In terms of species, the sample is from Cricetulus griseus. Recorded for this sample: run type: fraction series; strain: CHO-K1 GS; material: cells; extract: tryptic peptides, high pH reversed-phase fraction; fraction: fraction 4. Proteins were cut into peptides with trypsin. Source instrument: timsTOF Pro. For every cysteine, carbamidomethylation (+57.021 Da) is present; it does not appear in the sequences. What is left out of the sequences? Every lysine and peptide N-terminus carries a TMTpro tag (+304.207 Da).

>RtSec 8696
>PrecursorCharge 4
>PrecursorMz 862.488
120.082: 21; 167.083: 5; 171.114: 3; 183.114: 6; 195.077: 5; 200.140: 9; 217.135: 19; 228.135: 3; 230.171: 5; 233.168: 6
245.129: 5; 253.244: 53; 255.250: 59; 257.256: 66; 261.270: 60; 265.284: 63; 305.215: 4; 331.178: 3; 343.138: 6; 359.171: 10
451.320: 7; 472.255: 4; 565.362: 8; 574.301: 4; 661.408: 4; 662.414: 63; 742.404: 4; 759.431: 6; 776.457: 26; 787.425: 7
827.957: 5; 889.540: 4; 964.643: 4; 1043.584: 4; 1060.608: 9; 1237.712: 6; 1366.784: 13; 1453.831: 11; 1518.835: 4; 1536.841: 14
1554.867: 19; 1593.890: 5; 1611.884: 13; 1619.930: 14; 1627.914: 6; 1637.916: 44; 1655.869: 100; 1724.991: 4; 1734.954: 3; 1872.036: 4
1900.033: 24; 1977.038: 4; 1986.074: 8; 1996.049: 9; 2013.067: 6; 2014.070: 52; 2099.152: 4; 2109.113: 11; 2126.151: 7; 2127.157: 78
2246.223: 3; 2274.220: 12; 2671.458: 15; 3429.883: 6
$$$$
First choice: QKVEGSESTTPFNLFIGNLNPNK
Reliability: confident
Theoretical neutral mass: 3445.9027 Da
Share of listed intensity explained: 44%
Cleavages seen: 13 of 22
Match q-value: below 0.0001
Precursor neutral mass: 3445.923 Da
Residues the ladder does not order: Q1-V3, E4-E7, S8-T9, T10-F12, G17-N18
Peaks accounted for: immonium F = 120.082; internal IG = 171.114; internal NL-CO = 200.140; internal PF-CO = 217.135; internal NL = 228.135; internal PF = 245.129; intact tag = 305.215; internal PFN = 359.171; y1 = 451.320; internal PFNL = 472.255; y2 = 565.362; y3 = 662.414; y4-NH3 = 759.431; y4 = 776.457; y5 = 889.540; b3 = 964.643; y7-NH3 = 1043.584; y7 = 1060.608; b7 = 1366.784; b9-H2O = 1536.841; b9 = 1554.867; b11-H2O = 1734.954; a12 = 1872.036; b12 = 1900.033; a13 = 1986.074; b13-H2O = 1996.049; b13 = 2014.070; a14 = 2099.152; b14 = 2127.157; a15 = 2246.223; b15 = 2274.220; b19 = 2671.458